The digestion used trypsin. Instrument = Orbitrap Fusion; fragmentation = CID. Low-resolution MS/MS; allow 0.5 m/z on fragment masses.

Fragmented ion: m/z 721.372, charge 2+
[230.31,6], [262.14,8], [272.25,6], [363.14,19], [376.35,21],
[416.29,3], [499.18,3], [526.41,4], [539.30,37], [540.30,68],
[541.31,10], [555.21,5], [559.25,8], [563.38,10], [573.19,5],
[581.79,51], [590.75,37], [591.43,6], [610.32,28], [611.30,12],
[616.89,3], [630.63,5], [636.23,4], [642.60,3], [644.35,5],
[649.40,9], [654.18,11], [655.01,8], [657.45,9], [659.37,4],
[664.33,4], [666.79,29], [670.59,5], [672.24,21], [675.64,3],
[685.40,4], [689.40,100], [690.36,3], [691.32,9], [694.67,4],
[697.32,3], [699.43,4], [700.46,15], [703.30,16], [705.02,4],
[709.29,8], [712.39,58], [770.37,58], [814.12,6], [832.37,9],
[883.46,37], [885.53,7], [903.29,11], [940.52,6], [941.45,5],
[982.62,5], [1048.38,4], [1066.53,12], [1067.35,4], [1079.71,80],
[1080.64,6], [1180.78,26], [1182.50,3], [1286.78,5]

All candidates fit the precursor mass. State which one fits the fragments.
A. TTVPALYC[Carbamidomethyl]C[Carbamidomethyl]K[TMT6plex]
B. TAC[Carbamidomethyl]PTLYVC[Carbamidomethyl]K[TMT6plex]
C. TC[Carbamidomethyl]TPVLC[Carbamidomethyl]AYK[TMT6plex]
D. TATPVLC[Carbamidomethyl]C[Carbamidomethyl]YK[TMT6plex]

Answer: C, TC[Carbamidomethyl]TPVLC[Carbamidomethyl]AYK[TMT6plex]. Compare the matched b and y ions: 3 for A, 5 for B, 18 for C and 6 for D.

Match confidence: 0.99
Interpreted peaks:
262.14 → b2
363.14 → b3
376.35 → y1
539.30 → y2
540.30 → y7++
559.25 → b5
581.79 → y8-H2O++
590.75 → y8++
610.32 → y3
611.30 → y3 M+1
644.35 → a6
654.18 → b6-H2O
672.24 → b6
712.39 → p-H2O++
770.37 → y4
832.37 → b7
883.46 → y5
885.53 → b8-H2O
903.29 → b8
982.62 → y6
1048.38 → b9-H2O
1066.53 → b9
1067.35 → b9 M+1
1079.71 → y7
1080.64 → y7 M+1
1180.78 → y8